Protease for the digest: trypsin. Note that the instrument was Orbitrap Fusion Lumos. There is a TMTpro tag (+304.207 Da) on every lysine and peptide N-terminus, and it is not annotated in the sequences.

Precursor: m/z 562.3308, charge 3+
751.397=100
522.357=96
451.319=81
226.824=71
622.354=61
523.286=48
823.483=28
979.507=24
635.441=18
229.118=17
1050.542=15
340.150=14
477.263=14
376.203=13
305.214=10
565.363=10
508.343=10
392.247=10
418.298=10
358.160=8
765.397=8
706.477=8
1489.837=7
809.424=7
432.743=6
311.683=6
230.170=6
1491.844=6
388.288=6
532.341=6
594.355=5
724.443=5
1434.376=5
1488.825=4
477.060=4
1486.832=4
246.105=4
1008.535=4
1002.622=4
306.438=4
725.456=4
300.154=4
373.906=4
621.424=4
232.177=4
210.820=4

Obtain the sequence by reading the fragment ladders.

Neutral mass 1683.971 Da (precursor m/z 562.3308, 3+).

y ions read from the C-terminal end; the starting point is water plus a proton (19.018):
y1 451.319: +432.301 = K(+304.21)
y2 522.357: +71.038 = A
y3 635.441: +113.084 = L/I
y4 706.477: +71.036 = A
How far from the last y ion to MH+? 978.50 = residues left unassigned

b series | from N-terminus | start H+ (1.007):
b1 392.247: +391.240 = S with the terminal +304.21
b2 523.286: +131.039 = M
b3 622.354: +99.068 = V
b4 751.397: +129.043 = E
b6 979.507: +228.110 = a gap consistent with D + L/I, or E + V, or M + P
b7 1050.542: +71.035 = A
Taking water and the last b ion from MH+ leaves 616.43 = residues left unassigned

Partial sequence: SMVE(228.110 Da)ALAK. Any L could be I.

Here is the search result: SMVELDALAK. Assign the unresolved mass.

LD weighs 228.111, for the gap of 228.110.
Whole peptide: calculated 1683.973 Da, measured 1683.971.

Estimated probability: 99%
Peaks accounted for: {"y(1)": 451.319, "y(2)": 522.357, "y(3)": 635.441, "y(4)": 706.477, "b(1)": 392.247, "b(2)": 523.286, "b(3)": 622.354, "b(4)": 751.397, "b(6)": 979.507, "b(7)": 1050.542, "a(3)": 594.355, "internal VE": 229.118, "internal LDA": 300.154, "internal ELD-H2O": 340.150, "internal ELD": 358.160, "intact tag": 305.214}